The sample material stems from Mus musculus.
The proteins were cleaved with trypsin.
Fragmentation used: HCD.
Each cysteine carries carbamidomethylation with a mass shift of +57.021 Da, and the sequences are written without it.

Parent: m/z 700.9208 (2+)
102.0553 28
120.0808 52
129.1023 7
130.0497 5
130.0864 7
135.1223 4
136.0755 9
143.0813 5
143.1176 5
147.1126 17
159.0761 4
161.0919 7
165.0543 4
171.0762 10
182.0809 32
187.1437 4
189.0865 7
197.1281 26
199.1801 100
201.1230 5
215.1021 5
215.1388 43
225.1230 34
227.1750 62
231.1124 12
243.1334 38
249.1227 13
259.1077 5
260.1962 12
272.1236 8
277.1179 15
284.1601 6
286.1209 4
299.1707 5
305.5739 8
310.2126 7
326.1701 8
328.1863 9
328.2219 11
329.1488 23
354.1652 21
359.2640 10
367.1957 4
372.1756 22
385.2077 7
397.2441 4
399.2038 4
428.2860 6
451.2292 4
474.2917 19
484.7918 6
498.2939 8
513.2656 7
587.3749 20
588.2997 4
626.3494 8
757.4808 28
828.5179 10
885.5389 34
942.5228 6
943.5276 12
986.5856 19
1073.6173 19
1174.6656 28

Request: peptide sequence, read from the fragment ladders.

The neutral mass calculated from the precursor m/z 700.9208 and charge 2+ is 1399.827 Da.

Take water plus a proton (19.018) as the start and read the y series from the C-terminus:
y1 147.1126: +128.0948 = K
y2 260.1962: +113.0836 = L/I
y3 359.2640: +99.0678 = V
y4 474.2917: +115.0277 = D
y5 587.3749: +113.0832 = L/I
y7 757.4808: +170.1059 = a gap that could be A + V, or G + L/I
y8 828.5179: +71.0371 = A
y9 885.5389: +57.0210 = G
y10 986.5856: +101.0467 = T
y11 1073.6173: +87.0317 = S
y12 1174.6656: +101.0483 = T
Final y -> MH+: 226.17 = perhaps L/I + L/I

Take a proton (1.007) as the start and read the b series from the N-terminus:
b2 227.1750: +226.1677 = perhaps L/I + L/I
b3 328.2219: +101.0469 = T

Putting the steps together: (226.1677 Da)TSTGA(170.1059 Da)LDVLK. This is not a full sequence. Any L could be I.

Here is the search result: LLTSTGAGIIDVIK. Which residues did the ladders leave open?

LL weighs 226.168, for the gap of 226.1677.
GI weighs 170.106, for the gap of 170.1059.
Calculated mass 1399.829 Da; observed 1399.827 Da.

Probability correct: 99%
Peaks accounted for: 147.11: y1; 260.20: y2; 359.26: y3; 474.29: y4; 587.37: y5; 757.48: y7; 828.52: y8; 885.54: y9; 986.59: y10; 1073.62: y11; 1174.67: y12; 227.18: b2; 328.22: b3; 129.10: y1-H2O; 130.09: y1-NH3; 484.79: y10-H2O 2+; 310.21: b3-H2O; 397.24: b4-H2O; 498.29: b5-H2O; 626.35: b7-H2O; 199.18: a2; 159.08: internal TG; 161.09: internal TS-CO; 171.08: internal TS-H2O; 187.14: internal LT-CO; 189.09: internal TS; 197.13: internal LT-H2O; 215.10: internal DV; 215.14: internal LT; 299.17: internal GAGI; 328.19: internal IDV